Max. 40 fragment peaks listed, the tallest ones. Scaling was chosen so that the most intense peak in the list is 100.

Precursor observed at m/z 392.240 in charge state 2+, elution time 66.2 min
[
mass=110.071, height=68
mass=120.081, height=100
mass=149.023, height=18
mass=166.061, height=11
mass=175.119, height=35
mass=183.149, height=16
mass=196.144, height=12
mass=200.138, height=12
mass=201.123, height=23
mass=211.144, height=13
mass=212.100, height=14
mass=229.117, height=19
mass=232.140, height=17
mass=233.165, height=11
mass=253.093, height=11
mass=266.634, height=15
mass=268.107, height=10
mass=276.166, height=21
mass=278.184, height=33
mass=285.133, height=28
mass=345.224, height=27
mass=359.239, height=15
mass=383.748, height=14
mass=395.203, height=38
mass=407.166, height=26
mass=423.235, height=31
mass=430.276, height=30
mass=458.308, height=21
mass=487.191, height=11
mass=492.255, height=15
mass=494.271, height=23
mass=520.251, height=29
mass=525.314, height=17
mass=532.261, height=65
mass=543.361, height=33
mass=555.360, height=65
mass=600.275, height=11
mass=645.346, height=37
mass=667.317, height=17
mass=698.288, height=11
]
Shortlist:
#1 IDPLIGR (0.95)
Formula: C35H62N10O10
Calculated mass: 782.4650 Da
Bonds covered: 5 of 6
Annotated peaks: 175.119 y1; 232.140 y2; 345.224 y3; 458.308 y4; 555.360 y5; 278.184 y5++; 229.117 b2; 201.123 a2
Probable second peptide in the scan: LFHDSPNILHYGR [z=4] - 395.203 y3; 532.261 y4; 600.275 b5; 645.346 y5

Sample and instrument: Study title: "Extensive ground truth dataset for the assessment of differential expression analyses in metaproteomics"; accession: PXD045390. Digest: trypsin. Instrument and fragmentation method: Orbitrap Exploris 480, HCD.